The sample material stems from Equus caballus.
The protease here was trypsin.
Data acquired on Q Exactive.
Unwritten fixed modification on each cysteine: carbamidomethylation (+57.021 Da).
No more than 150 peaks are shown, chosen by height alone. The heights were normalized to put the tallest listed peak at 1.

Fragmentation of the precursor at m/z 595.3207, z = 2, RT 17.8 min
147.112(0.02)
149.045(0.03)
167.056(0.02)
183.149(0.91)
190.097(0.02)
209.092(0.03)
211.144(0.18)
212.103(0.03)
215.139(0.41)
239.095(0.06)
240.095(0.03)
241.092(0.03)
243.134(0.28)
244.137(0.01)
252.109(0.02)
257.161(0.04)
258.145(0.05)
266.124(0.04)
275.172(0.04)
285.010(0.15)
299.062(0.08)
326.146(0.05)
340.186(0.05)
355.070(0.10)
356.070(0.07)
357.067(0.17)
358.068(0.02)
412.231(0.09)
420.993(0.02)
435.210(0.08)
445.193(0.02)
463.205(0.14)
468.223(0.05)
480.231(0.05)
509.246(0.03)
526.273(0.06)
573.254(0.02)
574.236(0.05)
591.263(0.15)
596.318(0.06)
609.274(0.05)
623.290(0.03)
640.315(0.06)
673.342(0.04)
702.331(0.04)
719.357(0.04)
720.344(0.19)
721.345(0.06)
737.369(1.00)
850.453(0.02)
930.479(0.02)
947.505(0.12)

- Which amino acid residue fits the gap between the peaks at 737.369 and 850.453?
  The peaks are 113.084 apart, matching leucine or isoleucine (L/I) with residue mass 113.084.

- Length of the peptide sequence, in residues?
  10 amino acid residues.

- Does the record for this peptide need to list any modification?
  No, none.

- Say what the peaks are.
  147.11 y_1
183.15 int(PI-CO)
211.14 int(PI)
212.10 int(PN)
215.14 a_2
243.13 b_2
244.14 b_2 13C
252.11 int(NH)
257.16 y_2-H2O
258.15 y_2-NH3
266.12 int(HQ)
275.17 y_2
326.15 int(PNN)
340.19 b_3
412.23 y_3
463.21 int(PNNH)
509.25 y_4-NH3
526.27 y_4
591.26 int(PNNHQ)
623.29 y_5-NH3
640.32 y_5
673.34 int(PIPNNH)
720.34 y_6-NH3
721.35 y_6-NH3 13C
737.37 y_6
850.45 y_7
930.48 y_8-NH3
947.51 y_8

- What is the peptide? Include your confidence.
  IEPIPNNHQK
ID confidence: 99%